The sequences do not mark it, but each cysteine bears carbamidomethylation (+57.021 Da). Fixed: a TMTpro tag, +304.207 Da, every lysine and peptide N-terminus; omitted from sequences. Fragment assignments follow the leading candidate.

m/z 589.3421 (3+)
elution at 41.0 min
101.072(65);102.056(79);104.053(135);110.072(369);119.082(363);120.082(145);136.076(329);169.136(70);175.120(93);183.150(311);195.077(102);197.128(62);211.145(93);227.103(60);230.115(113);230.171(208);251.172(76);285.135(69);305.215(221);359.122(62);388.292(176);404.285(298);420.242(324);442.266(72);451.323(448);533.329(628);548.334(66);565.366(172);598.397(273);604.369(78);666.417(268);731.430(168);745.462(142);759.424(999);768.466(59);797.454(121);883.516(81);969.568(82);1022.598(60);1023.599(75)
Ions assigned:
451.323 y1
565.366 y2
666.417 y3
797.454 y4
420.242 b1
533.329 b2
759.424 b4
969.568 b6
548.334 y2-NH3
731.430 a4
183.150 LP-CO internal
211.145 LP internal
227.103 PE internal
102.056 E immonium
104.053 M immonium
305.215 tag ion
Putative peptide: DLPEPLMTNK, 99%
Calculated mass: 1764.9941 Da | Precursor mass error: +5.9 ppm | Share of listed intensity explained: 55% | Bonds covered: 7 of 9 | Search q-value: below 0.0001 | Protein match: Rho GTPase-activating protein 7 (Dlc1, Q9R0Z9) | Residues: 720-729 | Organism: Mus musculus | Residues whose order the peaks leave open: P3-E4, P5-L6

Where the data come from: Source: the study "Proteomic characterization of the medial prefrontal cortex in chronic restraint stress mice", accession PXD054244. Material from Mus musculus was analysed. For digestion, trypsin was used. Acquired on Orbitrap Fusion Lumos.